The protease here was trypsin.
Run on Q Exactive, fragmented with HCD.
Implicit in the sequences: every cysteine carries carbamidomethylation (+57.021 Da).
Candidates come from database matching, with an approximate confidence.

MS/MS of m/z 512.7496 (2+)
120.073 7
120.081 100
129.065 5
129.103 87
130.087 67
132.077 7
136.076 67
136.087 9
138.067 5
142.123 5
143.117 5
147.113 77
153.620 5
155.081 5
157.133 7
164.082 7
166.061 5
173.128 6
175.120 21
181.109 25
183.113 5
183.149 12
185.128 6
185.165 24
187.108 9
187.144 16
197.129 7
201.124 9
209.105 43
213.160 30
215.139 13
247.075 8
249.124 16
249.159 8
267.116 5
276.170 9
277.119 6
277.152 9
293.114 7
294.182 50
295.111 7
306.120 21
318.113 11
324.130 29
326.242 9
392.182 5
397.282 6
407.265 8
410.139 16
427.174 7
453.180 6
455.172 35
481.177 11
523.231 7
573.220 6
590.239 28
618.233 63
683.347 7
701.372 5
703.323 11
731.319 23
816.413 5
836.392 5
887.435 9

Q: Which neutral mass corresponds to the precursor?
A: 1023.485 Da, where the mass equals 2 times (m/z − 1.00728).

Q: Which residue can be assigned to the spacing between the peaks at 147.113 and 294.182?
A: Taking the difference yields 147.069, in agreement with phenylalanine (F), residue mass 147.068.

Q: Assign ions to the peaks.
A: 120.081 (imm. F); 129.103 (y1-18); 130.087 (y1-17); 136.076 (imm. Y); 147.113 (y1); 181.109 (a2); 209.105 (b2); 247.075 (DM internal); 267.116 (MY-28 internal); 276.170 (y2-18); 277.152 (y2-17); 294.182 (y2); 295.111 (MY internal); 306.120 (b3-18); 318.113 (ADM internal); 324.130 (b3); 407.265 (y3); 410.139 (DMY internal); 427.174 (a4); 455.172 (b4); 481.177 (ADMY internal); 590.239 (a5); 618.233 (b5); 701.372 (y5); 703.323 (a6); 731.319 (b6); 887.435 (y7)

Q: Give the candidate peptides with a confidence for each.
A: HADMYIFK
Reliability: 0.99